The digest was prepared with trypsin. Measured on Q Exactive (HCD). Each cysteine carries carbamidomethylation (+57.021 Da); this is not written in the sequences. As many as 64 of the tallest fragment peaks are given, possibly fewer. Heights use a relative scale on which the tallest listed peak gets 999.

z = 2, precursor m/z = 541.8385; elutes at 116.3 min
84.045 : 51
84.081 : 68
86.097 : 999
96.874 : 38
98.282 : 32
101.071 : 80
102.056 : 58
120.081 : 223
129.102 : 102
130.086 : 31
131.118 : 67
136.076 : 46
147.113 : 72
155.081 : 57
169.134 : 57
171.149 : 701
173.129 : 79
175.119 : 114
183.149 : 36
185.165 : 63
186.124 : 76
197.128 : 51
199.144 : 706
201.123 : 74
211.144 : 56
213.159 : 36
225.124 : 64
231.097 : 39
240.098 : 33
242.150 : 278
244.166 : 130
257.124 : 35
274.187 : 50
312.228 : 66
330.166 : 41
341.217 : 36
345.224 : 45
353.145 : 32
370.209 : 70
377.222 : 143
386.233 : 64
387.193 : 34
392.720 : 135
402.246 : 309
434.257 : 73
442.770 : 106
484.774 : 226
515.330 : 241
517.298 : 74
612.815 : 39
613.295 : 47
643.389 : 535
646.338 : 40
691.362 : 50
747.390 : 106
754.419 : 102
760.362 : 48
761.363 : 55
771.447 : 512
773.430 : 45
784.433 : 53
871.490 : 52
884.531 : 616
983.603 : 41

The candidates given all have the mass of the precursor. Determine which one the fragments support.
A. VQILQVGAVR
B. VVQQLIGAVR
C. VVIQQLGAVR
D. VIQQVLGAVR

Option C, VVIQQLGAVR. Ion types: b and y; matched: 6 for A, 9 for B, 12 for C and 8 for D.

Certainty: confident, 99%
Labelled peaks:
84.045 → immonium Q-NH3
86.097 → immonium L/I
101.071 → immonium Q
171.149 → a2
175.119 → y1
185.165 → int(VI-CO)
199.144 → b2
213.159 → int(VI)
242.150 → int(IQ)
257.124 → int(QQ)
274.187 → y2
312.228 → b3
341.217 → int(VIQ)
345.224 → y3
370.209 → int(IQQ)
402.246 → y4
434.257 → y8-NH3++
442.770 → y8++
515.330 → y5
643.389 → y6
754.419 → y7-NH3
771.447 → y7
884.531 → y8
983.603 → y9